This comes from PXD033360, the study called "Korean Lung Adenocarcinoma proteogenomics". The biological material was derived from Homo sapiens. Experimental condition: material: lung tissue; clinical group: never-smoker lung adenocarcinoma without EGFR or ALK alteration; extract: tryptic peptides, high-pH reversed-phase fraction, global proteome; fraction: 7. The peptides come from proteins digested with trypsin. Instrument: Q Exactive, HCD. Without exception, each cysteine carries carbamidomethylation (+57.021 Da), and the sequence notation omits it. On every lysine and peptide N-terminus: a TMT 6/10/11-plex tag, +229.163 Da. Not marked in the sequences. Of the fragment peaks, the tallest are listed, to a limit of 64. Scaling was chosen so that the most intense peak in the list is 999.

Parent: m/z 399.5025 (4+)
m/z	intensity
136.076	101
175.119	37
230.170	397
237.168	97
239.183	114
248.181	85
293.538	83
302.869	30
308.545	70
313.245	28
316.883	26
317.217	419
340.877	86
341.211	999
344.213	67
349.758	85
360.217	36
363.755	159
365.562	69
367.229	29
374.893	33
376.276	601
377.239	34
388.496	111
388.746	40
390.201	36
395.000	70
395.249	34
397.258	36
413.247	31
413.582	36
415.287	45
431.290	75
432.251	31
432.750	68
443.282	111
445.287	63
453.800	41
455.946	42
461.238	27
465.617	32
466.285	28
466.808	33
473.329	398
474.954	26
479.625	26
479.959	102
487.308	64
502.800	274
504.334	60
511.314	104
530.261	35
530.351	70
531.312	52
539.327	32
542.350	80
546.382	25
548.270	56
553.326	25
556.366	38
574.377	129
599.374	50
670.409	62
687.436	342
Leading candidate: RKYDTPK
P(correct): 80%
Fragment annotation: 376.276 is y1 | 473.329 is y2 | 237.168 is y2^2+ | 574.377 is y3 | 453.800 is b3^2+ | 302.869 is b3^3+ | 511.314 is b4^2+ | 341.211 is b4^3+ | 374.893 is b5^3+ | 556.366 is y3-18 | 363.755 is b2-17^2+ | 445.287 is b3-17^2+ | 502.800 is b4-17^2+ | 553.326 is b5-17^2+ | 395.000 is precursor-18^4+ | 395.249 is precursor-17^4+ | 136.076 is imm. Y | 230.170 is cleaved tag